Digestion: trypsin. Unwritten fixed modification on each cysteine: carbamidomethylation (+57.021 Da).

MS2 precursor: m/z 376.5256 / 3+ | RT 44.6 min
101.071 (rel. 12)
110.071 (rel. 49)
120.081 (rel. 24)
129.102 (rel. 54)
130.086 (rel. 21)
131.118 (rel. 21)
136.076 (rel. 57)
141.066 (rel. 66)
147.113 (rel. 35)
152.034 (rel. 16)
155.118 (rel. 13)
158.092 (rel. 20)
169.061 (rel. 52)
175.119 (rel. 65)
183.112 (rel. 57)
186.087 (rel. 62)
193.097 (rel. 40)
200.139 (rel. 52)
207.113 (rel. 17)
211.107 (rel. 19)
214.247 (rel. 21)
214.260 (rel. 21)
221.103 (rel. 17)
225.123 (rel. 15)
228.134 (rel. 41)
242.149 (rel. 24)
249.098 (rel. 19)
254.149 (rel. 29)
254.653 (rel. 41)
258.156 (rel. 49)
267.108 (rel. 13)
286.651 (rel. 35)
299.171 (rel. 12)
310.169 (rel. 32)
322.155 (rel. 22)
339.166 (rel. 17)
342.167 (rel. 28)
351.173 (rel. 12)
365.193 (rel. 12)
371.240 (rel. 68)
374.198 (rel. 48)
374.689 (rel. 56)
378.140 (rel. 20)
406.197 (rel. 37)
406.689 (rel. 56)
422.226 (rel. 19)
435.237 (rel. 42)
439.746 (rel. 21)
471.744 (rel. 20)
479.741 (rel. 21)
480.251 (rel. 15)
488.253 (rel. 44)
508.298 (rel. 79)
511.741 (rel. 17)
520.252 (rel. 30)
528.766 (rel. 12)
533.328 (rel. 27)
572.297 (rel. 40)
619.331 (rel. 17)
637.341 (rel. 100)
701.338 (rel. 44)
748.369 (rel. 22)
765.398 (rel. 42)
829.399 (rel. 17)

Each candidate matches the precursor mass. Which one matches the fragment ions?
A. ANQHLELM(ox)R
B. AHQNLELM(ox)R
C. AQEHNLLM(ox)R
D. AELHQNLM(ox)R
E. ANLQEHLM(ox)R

Answer: E
b and y ion matches: 6 for A, 4 for B, 4 for C, 4 for D and 12 for E.

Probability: 99%
Annotated peaks: 101.071 imm(Q); 110.071 imm(H); 158.092 a2; 169.061 b2-NH3; 175.119 y1; 186.087 b2; 254.653 y4-CH4SO^2; 258.156 y2-CH4SO; 286.651 y4^2; 299.171 b3; 322.155 y2; 342.167 y5-H2O^2; 351.173 y5^2; 371.240 y3-CH4SO; 406.197 y6-H2O^2; 406.689 y6-NH3^2; 435.237 y3; 439.746 y7-CH4SO^2; 471.744 y7^2; 508.298 y4-CH4SO; 520.252 y8-NH3^2; 528.766 y8^2; 572.297 y4; 637.341 y5-CH4SO; 701.338 y5; 765.398 y6-CH4SO; 829.399 y6